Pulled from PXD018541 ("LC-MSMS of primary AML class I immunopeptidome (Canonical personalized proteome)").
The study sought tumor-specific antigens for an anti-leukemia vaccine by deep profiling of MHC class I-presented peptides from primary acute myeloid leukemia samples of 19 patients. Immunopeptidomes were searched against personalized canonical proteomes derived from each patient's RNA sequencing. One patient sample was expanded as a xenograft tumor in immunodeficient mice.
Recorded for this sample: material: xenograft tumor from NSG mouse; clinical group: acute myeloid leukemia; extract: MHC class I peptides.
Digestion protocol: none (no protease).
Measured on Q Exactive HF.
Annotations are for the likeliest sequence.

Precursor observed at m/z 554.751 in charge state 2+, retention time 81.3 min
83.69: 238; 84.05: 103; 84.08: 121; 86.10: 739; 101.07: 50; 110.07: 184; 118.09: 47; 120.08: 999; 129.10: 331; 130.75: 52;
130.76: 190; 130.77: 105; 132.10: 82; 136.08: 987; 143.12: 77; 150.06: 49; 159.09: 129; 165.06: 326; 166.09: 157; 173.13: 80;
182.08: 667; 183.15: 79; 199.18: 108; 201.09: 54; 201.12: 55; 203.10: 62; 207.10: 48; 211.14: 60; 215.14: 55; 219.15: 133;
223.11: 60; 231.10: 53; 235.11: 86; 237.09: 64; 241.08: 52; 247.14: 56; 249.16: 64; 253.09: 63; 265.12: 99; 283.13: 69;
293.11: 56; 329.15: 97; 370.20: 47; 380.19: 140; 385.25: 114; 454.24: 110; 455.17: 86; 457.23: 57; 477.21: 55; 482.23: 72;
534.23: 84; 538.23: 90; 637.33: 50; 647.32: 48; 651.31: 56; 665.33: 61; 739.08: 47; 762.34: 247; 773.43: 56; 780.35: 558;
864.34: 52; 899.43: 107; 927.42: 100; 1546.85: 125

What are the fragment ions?
182.08: y1 +Y, 329.15: y2 +F, 380.19: b3 +EIH, 665.33: b6 +DGL, 780.35: b7 +D, 927.42: b8 +F, 477.21: b4-H2O, 534.23: b5-H2O, 647.32: b6-H2O, 762.34: b7-H2O, 215.14: a2, 637.33: a6, 899.43: a8, 253.09: internal HD, 84.05: Imm-E-H2O, 86.10: Imm-L/I, 110.07: Imm-H, 120.08: Imm-F, 136.08: Imm-Y

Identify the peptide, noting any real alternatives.
EIHDGLDFY (confidence 99%)

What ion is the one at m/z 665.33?
The ion at m/z 665.33 is b6, corresponding to the first 6 residues (EIHDGL), charge 1+.

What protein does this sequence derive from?
60S ribosomal export protein NMD3 (NMD3, Q96D46), residues 190 to 198.

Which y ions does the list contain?
y1 and y2.

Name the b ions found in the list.
b3, b6, b7 and b8.